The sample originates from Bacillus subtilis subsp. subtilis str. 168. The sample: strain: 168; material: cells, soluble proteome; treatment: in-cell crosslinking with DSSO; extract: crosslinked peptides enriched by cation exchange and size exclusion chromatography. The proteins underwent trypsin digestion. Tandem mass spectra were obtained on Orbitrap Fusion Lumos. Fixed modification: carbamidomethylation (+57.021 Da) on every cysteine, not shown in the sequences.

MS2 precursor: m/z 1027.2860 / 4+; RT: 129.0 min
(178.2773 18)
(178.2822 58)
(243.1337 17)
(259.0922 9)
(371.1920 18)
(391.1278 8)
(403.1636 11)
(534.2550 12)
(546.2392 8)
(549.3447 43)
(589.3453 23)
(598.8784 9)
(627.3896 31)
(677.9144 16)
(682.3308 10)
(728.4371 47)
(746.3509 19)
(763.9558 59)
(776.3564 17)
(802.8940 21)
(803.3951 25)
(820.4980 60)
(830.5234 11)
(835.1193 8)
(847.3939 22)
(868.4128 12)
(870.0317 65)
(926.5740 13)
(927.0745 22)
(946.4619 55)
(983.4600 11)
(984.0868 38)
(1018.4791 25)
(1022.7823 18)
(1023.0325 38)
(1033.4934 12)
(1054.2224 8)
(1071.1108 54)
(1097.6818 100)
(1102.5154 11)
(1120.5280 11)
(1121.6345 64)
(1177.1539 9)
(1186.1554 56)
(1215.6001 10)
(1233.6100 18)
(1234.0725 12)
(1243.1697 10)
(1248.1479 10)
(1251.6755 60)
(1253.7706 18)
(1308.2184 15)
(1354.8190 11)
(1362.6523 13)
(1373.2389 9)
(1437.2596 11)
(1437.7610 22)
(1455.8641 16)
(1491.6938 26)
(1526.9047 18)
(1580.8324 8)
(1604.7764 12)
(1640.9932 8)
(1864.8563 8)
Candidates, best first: unassigned